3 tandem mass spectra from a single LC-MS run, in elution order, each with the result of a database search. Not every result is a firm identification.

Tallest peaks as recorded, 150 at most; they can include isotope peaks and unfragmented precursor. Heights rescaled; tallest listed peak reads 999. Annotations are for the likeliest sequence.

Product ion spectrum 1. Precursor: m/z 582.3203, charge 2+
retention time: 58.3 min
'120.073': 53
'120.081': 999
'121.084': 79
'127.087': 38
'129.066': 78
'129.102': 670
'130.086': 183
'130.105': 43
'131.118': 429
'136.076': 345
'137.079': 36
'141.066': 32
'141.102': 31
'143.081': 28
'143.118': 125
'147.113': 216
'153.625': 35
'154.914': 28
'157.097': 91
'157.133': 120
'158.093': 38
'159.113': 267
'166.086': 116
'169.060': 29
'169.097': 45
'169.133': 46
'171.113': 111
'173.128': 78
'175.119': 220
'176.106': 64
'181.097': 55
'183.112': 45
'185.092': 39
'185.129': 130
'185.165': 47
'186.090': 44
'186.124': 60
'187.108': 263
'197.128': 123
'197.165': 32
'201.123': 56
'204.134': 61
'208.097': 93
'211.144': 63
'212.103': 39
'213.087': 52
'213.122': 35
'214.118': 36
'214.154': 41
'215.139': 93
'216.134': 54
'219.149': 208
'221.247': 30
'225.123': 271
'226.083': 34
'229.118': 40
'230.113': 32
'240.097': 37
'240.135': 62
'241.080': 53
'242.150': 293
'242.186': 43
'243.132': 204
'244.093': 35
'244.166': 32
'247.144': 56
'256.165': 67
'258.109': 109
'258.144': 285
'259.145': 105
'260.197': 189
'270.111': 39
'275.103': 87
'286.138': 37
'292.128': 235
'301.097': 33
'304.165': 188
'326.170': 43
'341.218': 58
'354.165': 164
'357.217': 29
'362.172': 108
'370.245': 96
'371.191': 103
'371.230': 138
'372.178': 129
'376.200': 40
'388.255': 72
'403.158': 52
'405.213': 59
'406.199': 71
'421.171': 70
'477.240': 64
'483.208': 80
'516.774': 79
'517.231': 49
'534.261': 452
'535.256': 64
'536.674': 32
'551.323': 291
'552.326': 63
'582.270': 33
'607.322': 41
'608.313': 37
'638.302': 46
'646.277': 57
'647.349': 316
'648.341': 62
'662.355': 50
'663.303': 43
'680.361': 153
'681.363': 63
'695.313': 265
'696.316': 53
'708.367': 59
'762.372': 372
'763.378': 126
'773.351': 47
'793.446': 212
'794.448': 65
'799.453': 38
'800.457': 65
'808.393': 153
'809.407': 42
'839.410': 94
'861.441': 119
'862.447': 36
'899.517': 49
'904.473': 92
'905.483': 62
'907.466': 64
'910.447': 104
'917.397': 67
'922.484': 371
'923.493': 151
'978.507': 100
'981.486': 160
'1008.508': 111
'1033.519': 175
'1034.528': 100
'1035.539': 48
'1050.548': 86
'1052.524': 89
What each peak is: 147.113: y1 +K, 260.197: y2 +L, 388.255: y3 +Q, 551.323: y4 +Y, 680.361: y5 +E, 793.446: y6 +L, 922.484: y7 +E, 1050.548: y8 +Q, 242.150: b2 +IQ, 371.191: b3 +E, 129.102: y1-H2O, 130.086: y1-NH3, 242.186: y2-H2O, 370.245: y3-H2O, 371.230: y3-NH3, 662.355: y5-H2O, 904.473: y7-H2O, 1033.519: y8-NH3, 516.774: y8-H2O 2+, 225.123: b2-NH3, 354.165: b3-NH3, 214.154: a2, 372.178: internal ELE, 405.213: internal YQL, 406.199: internal LEY, 421.171: internal EYQ, 136.076: immonium Y, 130.105: y1-H2O iso1, 137.079: immonium Y iso1, 552.326: y4 iso1, 681.363: y5 iso1, 794.448: y6 iso1, 905.483: y7-H2O iso1, 923.493: y7 iso1, 1034.528: y8-NH3 iso1, 1035.539: y8-NH3 iso2
First choice: IQELEYQLK [99%]
Explained intensity: 33%
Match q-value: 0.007

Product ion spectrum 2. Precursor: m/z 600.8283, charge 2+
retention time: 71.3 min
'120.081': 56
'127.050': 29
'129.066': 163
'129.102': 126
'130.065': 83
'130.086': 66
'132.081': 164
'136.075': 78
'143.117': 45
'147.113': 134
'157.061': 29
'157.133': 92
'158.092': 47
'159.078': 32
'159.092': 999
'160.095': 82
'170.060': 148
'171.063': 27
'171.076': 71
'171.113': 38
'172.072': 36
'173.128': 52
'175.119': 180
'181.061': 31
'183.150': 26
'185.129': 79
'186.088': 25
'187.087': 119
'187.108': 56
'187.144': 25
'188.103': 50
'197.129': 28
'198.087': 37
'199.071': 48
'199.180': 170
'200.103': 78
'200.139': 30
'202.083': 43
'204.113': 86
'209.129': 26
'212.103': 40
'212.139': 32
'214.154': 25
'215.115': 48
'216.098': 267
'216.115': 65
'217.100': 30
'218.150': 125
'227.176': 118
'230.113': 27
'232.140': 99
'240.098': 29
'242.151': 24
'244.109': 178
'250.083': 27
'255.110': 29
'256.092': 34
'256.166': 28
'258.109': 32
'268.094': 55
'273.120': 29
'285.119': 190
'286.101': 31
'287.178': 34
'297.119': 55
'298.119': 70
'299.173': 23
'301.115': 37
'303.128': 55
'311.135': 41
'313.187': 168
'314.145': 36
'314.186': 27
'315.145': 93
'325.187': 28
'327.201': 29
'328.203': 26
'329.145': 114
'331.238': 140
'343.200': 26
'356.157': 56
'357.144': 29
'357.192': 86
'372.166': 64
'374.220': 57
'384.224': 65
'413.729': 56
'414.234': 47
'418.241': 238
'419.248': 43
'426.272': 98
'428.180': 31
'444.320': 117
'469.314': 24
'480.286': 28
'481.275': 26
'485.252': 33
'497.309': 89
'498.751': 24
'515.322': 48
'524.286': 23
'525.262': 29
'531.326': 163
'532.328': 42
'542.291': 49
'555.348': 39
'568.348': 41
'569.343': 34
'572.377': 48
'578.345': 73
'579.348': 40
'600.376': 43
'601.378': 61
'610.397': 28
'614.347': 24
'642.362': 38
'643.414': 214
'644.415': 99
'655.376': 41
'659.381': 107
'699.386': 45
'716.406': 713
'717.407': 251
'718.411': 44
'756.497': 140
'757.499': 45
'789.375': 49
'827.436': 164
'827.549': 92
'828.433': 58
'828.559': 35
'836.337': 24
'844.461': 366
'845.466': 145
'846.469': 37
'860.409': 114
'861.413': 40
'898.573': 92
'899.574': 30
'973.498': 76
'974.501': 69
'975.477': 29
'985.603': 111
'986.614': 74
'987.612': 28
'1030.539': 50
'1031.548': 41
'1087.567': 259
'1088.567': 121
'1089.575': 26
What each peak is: nothing assigned
First choice: no peptide assigned

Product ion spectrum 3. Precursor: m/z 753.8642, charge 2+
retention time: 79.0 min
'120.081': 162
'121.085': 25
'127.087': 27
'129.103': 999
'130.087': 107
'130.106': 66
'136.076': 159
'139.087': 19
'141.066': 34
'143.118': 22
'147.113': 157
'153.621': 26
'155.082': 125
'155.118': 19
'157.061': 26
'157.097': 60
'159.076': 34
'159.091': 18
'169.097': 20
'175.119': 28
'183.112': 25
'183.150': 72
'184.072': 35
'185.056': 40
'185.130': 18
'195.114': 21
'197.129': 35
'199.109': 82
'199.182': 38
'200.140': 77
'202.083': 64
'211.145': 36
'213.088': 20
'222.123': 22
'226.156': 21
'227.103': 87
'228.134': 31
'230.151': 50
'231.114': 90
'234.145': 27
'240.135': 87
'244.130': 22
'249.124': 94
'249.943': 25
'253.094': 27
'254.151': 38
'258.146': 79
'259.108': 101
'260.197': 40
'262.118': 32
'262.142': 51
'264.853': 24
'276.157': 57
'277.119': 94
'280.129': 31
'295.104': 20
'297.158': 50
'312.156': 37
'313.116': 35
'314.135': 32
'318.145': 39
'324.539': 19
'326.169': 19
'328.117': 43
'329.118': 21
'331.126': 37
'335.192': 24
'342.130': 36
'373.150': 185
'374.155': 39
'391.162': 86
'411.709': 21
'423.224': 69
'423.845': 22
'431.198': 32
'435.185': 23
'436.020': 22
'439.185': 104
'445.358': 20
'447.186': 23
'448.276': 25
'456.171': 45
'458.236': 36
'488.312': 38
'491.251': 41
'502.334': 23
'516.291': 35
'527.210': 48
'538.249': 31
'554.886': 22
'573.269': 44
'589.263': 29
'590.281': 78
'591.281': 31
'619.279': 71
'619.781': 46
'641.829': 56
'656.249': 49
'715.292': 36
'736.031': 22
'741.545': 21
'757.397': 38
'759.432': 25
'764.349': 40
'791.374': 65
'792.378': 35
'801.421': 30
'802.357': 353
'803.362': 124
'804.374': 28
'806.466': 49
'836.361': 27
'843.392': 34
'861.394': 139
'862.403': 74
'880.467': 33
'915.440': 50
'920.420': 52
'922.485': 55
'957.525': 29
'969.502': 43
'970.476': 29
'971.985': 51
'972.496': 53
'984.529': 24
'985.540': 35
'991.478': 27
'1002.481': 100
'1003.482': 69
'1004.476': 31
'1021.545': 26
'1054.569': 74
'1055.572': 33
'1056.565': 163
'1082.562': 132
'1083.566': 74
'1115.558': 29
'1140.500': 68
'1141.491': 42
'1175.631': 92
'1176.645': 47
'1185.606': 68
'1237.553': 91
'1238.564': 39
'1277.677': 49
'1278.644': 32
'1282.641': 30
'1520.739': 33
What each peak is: 147.113: y1 +K, 262.142: y2 +D, 491.251: y4 +TQ, 791.374: y7 +GGW, 920.420: y8 +E, 1140.500: y10 +GY, 1237.553: y11 +P, 619.279: y11 2+, 157.097: b2 +GV, 130.087: y1-NH3, 244.130: y2-H2O, 139.087: b2-H2O, 129.103: a2, 318.145: internal PGY, 447.186: internal PGYE, 136.076: immonium Y, 159.091: immonium W, 130.106: a2 iso1, 619.781: y11 2+ iso1, 792.378: y7 iso1, 1238.564: y11 iso1
First choice: GVLPGYEGGWTQDK [90%]
Explained intensity: 26%
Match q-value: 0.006

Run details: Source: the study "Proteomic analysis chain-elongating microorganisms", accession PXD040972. Cell pellets lysed by bead beating in TEAB/NaDOC/B-PER, TCA precipitation, reduction, alkylation, trypsin digestion, HLB SPE; nanoLC C18 (EASY-nLC 1200) with Q Exactive Plus Orbitrap, DDA top 10, label-free quantification. The sample: organism: Clostridium kluyveri-dominated enrichment culture; material: cell pellet; medium: mineral medium. Enzymatic digestion was performed using trypsin. The fragmentation method was HCD.